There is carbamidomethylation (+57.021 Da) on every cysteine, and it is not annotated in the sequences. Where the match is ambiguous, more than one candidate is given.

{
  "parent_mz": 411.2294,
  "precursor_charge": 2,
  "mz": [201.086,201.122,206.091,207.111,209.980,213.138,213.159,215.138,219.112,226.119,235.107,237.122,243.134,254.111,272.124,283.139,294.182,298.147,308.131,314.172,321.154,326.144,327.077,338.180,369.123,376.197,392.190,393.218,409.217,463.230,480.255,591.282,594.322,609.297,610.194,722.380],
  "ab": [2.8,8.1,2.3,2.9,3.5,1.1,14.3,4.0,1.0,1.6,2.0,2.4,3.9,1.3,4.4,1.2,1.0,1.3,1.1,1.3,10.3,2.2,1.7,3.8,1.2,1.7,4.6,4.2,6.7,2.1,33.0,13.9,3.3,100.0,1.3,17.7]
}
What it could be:
  VIEAAYR (0.99)
Theoretical neutral mass: 820.4443 Da
Mass error: -0.1 ppm
Share of listed intensity explained: 85%
Backbone bonds with an ion: 5 of 6
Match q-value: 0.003
Fragment ions:
338.180 → y2
409.217 → y3
480.255 → y4
609.297 → y5
722.380 → y6
213.159 → b2
321.154 → y2-NH3
392.190 → y3-NH3
463.230 → y4-NH3
591.282 → y5-H2O
201.086 → int. EA
207.111 → int. AY-CO
215.138 → int. IE-CO
235.107 → int. AY
243.134 → int. IE
254.111 → int. EAA-H2O
272.124 → int. EAA
314.172 → int. IEA

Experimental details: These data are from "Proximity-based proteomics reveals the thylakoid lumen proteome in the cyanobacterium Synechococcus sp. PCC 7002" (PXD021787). Organisms in this study: Synechococcus sp. and Picosynechococcus sp. PCC 7002. APEX2 proximity labelling was used to map the thylakoid lumen proteome of the cyanobacterium Synechococcus sp. PCC 7002. Biotinylated proteins from cells expressing lumen-targeted PsbU-APEX2 were compared with those from cells expressing cytoplasmic GFP-APEX2 (two independent samples each) by label-free proteomics. Conditions of this sample: strain: PCC 7002; material: cells; medium: A+ medium, 37 °C, continuous light; treatment: biotin-phenol 2.5 mM 30 min then H2O2 10 mM 1 min (APEX2 labelling); extract: streptavidin enrichment of biotinylated proteins, on-bead trypsin digest. Cleavage enzyme: trypsin. The instrument was Q Exactive HF-X. Fragment m/z values are singly charged equivalents where a charge could be assigned, and as recorded otherwise.